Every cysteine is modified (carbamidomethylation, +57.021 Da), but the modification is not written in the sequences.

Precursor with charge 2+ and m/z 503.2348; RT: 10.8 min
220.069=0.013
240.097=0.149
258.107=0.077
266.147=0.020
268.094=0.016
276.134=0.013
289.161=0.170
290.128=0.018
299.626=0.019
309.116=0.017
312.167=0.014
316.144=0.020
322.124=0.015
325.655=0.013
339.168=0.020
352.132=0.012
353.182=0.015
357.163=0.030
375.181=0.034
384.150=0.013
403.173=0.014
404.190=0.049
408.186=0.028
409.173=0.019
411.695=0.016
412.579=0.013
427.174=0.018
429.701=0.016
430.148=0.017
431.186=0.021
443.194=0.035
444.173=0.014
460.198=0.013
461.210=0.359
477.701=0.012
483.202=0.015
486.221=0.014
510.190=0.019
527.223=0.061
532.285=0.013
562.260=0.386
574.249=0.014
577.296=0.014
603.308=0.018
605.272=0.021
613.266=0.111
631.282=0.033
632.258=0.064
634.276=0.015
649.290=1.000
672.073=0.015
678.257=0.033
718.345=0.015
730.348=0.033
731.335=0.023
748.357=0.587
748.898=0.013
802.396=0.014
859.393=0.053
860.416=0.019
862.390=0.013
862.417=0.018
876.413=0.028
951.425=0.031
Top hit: EQVSTGDNR - 99%
Precursor mass error: +2.7 ppm | Species: Caulobacter vibrioides | Order not fixed by the main ion series: N8-R9
Assignments: b2-H2O 240.097 | b2 258.107 | y2 289.161 | y6-H2O++ 316.144 | b3-H2O 339.168 | y3 404.190 | y8-H2O++ 429.701 | y4-H2O 443.194 | y4 461.210 | y5 562.260 | y6-H2O 631.282 | y6-NH3 632.258 | y6 649.290 | y7-H2O 730.348 | y7-NH3 731.335 | y7 748.357 | y8-NH3 859.393 | y8 876.413

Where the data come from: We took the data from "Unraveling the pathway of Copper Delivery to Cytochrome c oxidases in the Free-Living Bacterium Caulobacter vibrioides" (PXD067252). Origin (species): Caulobacter vibrioides NA1000. Sample details: strain: NA1000; material: whole cells. The digestion used trypsin. The mass spectrometer was timsTOF Pro.